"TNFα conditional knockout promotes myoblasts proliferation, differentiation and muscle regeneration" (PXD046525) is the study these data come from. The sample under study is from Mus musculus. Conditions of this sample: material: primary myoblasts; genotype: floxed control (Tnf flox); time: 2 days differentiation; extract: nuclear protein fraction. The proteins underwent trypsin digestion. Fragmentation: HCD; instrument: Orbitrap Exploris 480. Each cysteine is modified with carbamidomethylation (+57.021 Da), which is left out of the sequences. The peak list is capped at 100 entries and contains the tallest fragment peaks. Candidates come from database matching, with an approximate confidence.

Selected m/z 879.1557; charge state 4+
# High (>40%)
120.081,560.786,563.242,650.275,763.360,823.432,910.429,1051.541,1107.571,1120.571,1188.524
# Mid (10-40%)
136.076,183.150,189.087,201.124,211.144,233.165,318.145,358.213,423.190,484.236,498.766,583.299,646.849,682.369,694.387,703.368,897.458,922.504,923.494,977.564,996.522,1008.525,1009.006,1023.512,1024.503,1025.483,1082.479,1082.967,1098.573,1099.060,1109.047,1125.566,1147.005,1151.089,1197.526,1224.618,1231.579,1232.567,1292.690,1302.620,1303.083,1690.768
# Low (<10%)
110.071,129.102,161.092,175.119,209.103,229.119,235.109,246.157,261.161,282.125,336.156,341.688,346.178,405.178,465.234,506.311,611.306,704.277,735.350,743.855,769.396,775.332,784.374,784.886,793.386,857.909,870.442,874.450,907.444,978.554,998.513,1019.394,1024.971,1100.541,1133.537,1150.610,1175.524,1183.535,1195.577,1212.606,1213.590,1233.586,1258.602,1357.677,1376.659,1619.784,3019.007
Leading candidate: HAQFVVSQVESYDEAKDDDETPIFLSPCMR
Match confidence: almost certain, 99%
Could also be: none in contention
Error: +2.1 ppm | Matched intensity: 58% | Backbone bonds with an ion: 20 of 29 | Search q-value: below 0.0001 | From protein: DNA (cytosine-5)-methyltransferase 1 (Dnmt1, P13864) | Taxon: Mus musculus | Neutral mass: 3512.594 Da
Ion assignments:
- 910.429: y7
- 650.275: y5
- 1107.571: b10-H2O
- 763.360: y6
- 120.081: imm(F)
- 563.242: y4
- 1120.571: y9
- 560.786: y9 2+
- 1188.524: b21-H2O 2+
- 682.369: b6
- 183.150: PI-CO internal
- 1197.526: b21 2+
- 211.144: PI internal
- 897.458: b8
- 583.299: b5
- 1023.512: y8
- 1082.479: b19 2+
- 1125.566: b10
- 1147.005: b20 2+
- 996.522: b9
- 358.213: PIF internal
- 498.766: b9 2+
- 233.165: IF-CO internal
- 136.076: imm(Y)
- 484.236: b4
- 1690.768: b15
- 201.124: LS internal
- 209.103: b2
- 175.119: y1
- 769.396: b7
- 1024.971: b18 2+
- 341.688: b6 2+
- 261.161: IF internal
- 1212.606: b11
- 110.071: imm(H)
- 229.119: VE internal
- 611.306: y10 2+
- 282.125: y4 2+
- 1195.577: b11-NH3